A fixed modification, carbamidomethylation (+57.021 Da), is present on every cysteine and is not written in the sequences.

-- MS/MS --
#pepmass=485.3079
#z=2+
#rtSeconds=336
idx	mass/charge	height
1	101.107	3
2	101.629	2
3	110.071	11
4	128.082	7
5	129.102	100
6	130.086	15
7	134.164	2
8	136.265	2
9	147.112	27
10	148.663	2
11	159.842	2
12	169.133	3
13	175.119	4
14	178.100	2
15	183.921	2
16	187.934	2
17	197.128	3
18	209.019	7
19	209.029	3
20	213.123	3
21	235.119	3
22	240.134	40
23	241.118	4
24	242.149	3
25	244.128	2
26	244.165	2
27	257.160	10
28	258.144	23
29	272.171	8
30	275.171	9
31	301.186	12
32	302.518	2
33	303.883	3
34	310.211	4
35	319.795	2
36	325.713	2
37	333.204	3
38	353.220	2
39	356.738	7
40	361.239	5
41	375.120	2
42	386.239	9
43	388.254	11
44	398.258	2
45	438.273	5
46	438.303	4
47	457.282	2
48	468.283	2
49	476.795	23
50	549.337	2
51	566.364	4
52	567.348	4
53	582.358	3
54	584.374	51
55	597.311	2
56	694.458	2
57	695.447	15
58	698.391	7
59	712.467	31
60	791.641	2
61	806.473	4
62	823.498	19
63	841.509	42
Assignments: 101.107 = a(1); 129.102 = y(1)-H2O; 130.086 = y(1)-NH3; 147.112 = y(1); 169.133 = internal-PV-CO; 197.128 = internal-PV; 240.134 = b(2)-H2O; 241.118 = b(2)-NH3; 242.149 = b(4)^2+; 244.165 = y(4)^2+; 257.160 = y(2)-H2O; 258.144 = b(2); 275.171 = y(2); 310.211 = internal-PVL; 356.738 = y(6)^2+; 386.239 = b(3); 388.254 = y(3); 438.303 = internal-KPVL; 476.795 = p-NH3^2+; 567.348 = y(5)-NH3; 582.358 = b(5); 584.374 = y(5); 695.447 = b(6); 712.467 = y(6); 806.473 = b(7)-NH3; 823.498 = b(7); 841.509 = y(7)
Peptide matches:
- KQ(deam)KPVLQK (0.99)
Formula: C44H80N12O12; Calculated monoisotopic mass: 968.6019 Da; Mass error: -0.6 ppm; From protein: 2-oxoglutarate dehydrogenase complex component E1 (OGDH, Q02218); Location: 532-539; Precursor neutral mass: 968.601 Da

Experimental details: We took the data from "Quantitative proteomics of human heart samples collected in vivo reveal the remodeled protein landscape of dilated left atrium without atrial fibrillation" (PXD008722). The sample originates from Homo sapiens. Enzyme used for proteolysis: trypsin. Instrument = Q Exactive; fragmentation = HCD.